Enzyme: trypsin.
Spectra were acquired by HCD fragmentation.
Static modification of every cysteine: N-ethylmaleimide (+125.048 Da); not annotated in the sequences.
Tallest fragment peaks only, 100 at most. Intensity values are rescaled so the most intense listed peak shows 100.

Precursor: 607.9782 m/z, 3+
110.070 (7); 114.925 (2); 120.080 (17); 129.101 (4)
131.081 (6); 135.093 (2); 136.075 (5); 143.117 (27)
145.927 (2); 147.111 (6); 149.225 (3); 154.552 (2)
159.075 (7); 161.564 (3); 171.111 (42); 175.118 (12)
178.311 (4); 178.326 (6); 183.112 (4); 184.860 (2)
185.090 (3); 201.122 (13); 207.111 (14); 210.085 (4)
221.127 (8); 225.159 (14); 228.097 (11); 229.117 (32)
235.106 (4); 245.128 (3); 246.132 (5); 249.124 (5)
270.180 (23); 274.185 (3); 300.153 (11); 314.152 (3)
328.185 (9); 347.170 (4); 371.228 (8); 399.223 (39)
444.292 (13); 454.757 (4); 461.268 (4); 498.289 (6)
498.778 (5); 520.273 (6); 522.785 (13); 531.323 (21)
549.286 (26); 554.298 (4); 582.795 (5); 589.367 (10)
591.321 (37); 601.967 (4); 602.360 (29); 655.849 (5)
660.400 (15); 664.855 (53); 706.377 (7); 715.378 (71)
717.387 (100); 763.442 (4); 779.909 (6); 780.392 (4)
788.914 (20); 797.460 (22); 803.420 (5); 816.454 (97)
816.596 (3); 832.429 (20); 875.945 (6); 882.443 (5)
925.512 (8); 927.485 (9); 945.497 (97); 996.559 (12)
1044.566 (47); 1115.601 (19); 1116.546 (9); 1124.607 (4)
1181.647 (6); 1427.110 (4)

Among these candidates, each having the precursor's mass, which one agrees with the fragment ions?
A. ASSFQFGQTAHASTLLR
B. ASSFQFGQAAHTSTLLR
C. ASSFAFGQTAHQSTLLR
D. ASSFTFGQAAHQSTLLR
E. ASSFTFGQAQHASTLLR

ASSFTFGQAQHASTLLR, candidate E.

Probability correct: 0.99
Identified fragments:
110.070: imm. H
120.080: imm. F
131.081: a2
159.075: b2
175.118: y1
228.097: b3-H2O
454.757: y8-NH3^2
498.778: y9^2
554.298: y10-NH3^2
589.367: y5
591.321: y11^2
601.967: precursor-H2O^3
655.849: y12-H2O^2
660.400: y6
664.855: y12^2
706.377: y13-H2O^2
715.378: y13^2
779.909: y14-H2O^2
780.392: y14-NH3^2
788.914: y14^2
797.460: y7
832.429: y15^2
875.945: y16^2
925.512: y8
996.559: y9
1124.607: y10
1181.647: y11
Another precursor seems to contribute: VAVEVDASGLVR (2+, m/z 607.84): b2 171.111, b3 270.180, y2 274.185, b4 399.223, y4 444.292, b5 498.289, y5 531.323, y6 602.360, y7 717.387, y8 816.454, y9 945.497, y10 1044.566, y11 1115.601